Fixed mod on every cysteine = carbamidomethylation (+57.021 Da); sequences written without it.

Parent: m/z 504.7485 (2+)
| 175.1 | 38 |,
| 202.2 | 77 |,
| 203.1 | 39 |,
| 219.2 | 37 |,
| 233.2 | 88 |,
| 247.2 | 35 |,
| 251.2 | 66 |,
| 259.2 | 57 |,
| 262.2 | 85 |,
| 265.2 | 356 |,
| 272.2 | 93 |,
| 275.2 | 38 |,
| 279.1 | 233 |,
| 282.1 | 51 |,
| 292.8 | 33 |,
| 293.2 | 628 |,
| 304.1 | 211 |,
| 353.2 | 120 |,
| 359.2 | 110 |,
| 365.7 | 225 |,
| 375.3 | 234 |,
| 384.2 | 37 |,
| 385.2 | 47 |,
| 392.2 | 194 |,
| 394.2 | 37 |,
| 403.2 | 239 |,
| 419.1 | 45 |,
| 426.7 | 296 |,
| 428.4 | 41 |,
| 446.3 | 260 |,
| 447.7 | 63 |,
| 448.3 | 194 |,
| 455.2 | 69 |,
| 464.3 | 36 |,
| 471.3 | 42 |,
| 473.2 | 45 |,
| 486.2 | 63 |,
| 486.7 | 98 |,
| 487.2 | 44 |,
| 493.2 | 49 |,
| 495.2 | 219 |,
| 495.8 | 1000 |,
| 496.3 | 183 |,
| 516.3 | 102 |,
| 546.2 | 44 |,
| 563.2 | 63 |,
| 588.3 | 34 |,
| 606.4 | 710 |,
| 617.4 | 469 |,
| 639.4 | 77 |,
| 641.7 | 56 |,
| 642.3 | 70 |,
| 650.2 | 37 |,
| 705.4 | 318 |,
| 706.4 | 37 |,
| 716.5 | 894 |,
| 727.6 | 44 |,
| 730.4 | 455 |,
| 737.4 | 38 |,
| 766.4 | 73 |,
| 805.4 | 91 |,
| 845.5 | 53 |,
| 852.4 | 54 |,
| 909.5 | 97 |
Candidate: VGFVCSSPR (confident)
PTMs: only the fixed ones
Calculated monoisotopic mass: 1007.4859 Da
Matched intensity: 40%
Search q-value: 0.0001
What each peak is:
495.8: p-H2O(2+)
606.4: y5
705.4: y6
426.7: y7(2+)
446.3: y4
403.2: b4
375.3: a4
304.1: b3
353.2: y6(2+)
359.2: y3
909.5: y8
272.2: y2
563.2: b5
852.4: y7
385.2: b4-H2O
737.4: b7
175.1: y1
706.4: y6 iso1
650.2: b6
588.3: y5-H2O

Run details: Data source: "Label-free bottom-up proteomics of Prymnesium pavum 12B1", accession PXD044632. Taxon: Prymnesium parvum. The peptides result from digestion with trypsin. Tandem mass spectra were obtained on Orbitrap Fusion by means of CID fragmentation. Fragment tolerance: 0.5 m/z.